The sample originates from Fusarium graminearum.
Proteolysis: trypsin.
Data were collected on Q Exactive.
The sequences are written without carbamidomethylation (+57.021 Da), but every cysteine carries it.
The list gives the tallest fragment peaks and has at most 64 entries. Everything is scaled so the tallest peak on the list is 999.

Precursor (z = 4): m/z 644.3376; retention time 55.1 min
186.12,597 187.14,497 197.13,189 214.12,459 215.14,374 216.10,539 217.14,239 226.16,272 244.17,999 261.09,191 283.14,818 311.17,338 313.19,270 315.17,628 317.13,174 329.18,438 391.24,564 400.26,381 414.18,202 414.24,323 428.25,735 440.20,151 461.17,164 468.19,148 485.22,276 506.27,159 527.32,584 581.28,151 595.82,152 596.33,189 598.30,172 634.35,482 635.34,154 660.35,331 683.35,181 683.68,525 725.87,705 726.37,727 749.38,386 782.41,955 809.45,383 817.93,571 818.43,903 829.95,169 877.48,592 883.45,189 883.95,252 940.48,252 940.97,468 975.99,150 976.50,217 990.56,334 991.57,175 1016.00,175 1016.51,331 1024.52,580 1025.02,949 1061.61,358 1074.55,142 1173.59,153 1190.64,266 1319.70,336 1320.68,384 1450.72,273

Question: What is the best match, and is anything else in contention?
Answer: ITNVVPANMALMEEAIKDKDFPK (confident)

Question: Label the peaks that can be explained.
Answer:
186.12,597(NV-CO internal) 187.14,497(a2) 197.13,189(b2-H2O) 214.12,459(NV internal) 215.14,374(b2) 216.10,539(TN internal) 217.14,239(none) 226.16,272(y2-H2O) 244.17,999(y2) 261.09,191(ME internal) 283.14,818(PAN internal) 311.17,338(b3-H2O) 313.19,270(NVV internal) 315.17,628(TNV internal) 317.13,174(ANM internal) 329.18,438(b3) 391.24,564(y3) 400.26,381(a4) 414.18,202(PANM internal) 414.24,323(TNVV internal) 428.25,735(b4) 440.20,151(none) 461.17,164(MEEA internal) 468.19,148(none) 485.22,276(PANMA internal) 506.27,159(none) 527.32,584(b5) 581.28,151(none) 595.82,152(y10^2) 596.33,189(y10^2 M+1) 598.30,172(PANMAL internal) 634.35,482(y5) 635.34,154(none) 660.35,331(y11^2) 683.35,181(y18^3) 683.68,525(none) 725.87,705(y12^2) 726.37,727(y12^2 M+1) 749.38,386(y6) 782.41,955(y13^2) 809.45,383(b8) 817.93,571(y14^2) 818.43,903(y14^2 M+1) 829.95,169(none) 877.48,592(y7) 883.45,189(y15^2) 883.95,252(y15^2 M+1) 940.48,252(none) 940.97,468(none) 975.99,150(y17^2) 976.50,217(y17^2 M+1) 990.56,334(y8) 991.57,175(none) 1016.00,175(y18-NH3^2) 1016.51,331(y18-NH3^2 M+1) 1024.52,580(y18^2) 1025.02,949(y18^2 M+1) 1061.61,358(y9) 1074.55,142(none) 1173.59,153(none) 1190.64,266(y10) 1319.70,336(y11) 1320.68,384(none) 1450.72,273(y12)

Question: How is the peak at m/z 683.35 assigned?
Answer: The peak at m/z 683.35 is the ion y18^3, which here means the last 18 residues (PANMALMEEAIKDKDFPK), charge 3+.

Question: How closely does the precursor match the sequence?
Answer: The calculated value is m/z 644.3381, and the resulting error is -0.8 ppm.

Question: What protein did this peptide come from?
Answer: Diphosphomevalonate decarboxylase ERG19 (ERG19, I1S130, Gibberella zeae), residues 230 to 252.